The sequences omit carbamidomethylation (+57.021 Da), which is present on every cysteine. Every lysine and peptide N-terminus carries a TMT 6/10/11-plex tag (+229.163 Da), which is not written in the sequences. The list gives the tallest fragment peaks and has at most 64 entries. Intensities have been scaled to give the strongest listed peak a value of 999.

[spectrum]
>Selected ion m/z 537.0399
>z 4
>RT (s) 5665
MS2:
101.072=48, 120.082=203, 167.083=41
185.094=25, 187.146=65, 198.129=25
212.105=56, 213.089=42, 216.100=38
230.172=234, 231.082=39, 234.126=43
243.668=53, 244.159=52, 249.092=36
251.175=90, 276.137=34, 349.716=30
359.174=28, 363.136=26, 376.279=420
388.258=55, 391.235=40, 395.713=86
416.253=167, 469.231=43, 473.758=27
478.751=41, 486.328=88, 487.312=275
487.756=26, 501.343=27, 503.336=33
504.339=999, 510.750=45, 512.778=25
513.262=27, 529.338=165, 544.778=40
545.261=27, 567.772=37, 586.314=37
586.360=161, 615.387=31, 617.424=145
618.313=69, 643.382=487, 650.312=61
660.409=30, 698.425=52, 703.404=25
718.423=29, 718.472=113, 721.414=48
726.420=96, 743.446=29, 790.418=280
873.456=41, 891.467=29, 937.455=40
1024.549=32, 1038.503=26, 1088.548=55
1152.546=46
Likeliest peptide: WLGGM[+15.9949]M[+15.9949]TNFQTIQK (near certain)
PTMs: oxidation on M5 and oxidation on M6 | Calculated mass: 2144.1164 Da | Precursor error: +6.6 ppm | Explained intensity: 75% | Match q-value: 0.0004 | Protein: Small ribosomal subunit protein uS2 (rpsB, B8FRG5) | Organism: Desulfitobacterium hafniense | Residues whose order the peaks leave open: F9-Q10
Peak labels:
101.07 → immonium Q
120.08 → immonium F
216.10 → internal TN
230.17 → tag ion
231.08 → internal M[+15.9949]T-H2O
244.16 → y2-NH3^2
249.09 → internal M[+15.9949]T
276.14 → internal FQ
363.14 → internal M[+15.9949]TN
376.28 → y1
388.26 → a1
416.25 → b1
486.33 → y2-H2O
487.31 → y2-NH3
501.34 → a2
504.34 → y2
529.34 → b2
586.36 → b3
615.39 → a4
617.42 → y3
643.38 → b4
718.47 → y4
726.42 → b5-CH4SO
790.42 → b5
873.46 → b6-CH4SO
937.46 → b6
1038.50 → b7
1088.55 → b8-CH4SO
1152.55 → b8

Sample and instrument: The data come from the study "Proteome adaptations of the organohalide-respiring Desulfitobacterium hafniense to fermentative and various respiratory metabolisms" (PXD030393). The sample derives from Desulfitobacterium hafniense DCB-2. Recorded for this sample: strain: DCB-2; material: cells; extract: OFF-Gel peptide fraction; fraction: 12. Digestion enzyme: trypsin. Recorded with HCD fragmentation (instrument: Orbitrap Fusion Lumos).